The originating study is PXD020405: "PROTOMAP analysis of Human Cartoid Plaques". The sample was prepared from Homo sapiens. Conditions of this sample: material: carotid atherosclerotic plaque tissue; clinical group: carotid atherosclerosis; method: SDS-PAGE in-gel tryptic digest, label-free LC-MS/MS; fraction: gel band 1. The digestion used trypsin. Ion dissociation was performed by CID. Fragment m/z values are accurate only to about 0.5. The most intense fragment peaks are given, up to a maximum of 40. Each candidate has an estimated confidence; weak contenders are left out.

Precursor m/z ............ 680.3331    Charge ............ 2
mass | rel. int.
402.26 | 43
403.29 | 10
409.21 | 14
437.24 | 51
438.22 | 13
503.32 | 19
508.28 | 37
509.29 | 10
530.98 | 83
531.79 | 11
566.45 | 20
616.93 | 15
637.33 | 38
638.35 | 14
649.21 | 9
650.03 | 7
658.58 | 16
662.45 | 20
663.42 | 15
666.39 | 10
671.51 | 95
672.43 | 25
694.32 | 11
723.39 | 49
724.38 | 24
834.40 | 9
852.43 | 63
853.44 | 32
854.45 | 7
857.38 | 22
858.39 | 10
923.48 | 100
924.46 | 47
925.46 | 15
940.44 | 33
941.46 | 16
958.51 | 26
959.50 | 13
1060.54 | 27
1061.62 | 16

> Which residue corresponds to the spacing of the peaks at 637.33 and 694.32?
Taking the difference yields 56.99, in agreement with glycine (G), residue mass 57.02.

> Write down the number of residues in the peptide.
It has 13 residues.

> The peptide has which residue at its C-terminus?
The residue is lysine (K).

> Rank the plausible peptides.
  [Formyl]-VTAHAEGYTPSAK | strong, 90%

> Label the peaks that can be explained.
923.48: y9
671.51: prec-H2O^2
530.98: y10^2
852.43: y8
437.24: b4
723.39: y7
924.46: y9 M+1
402.26: y4
637.33: b6
508.28: b5
940.44: b9-H2O
853.44: y8 M+1
1060.54: y10
958.51: b9
724.38: y7 M+1
857.38: b8
566.45: y11^2
503.32: y5
941.46: b9-H2O M+1
1061.62: y10 M+1
616.93: y12^2
638.35: b6 M+1
409.21: a4
438.22: b4 M+1
959.50: b9 M+1
694.32: b7
509.29: b5 M+1
666.39: y6
858.39: b8 M+1
403.29: y4 M+1
834.40: y8-H2O

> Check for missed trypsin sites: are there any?
The peptide contains none.

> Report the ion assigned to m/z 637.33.
The ion b6 accounts for m/z 637.33: the first 6 residues (VTAHAE), charge 1+.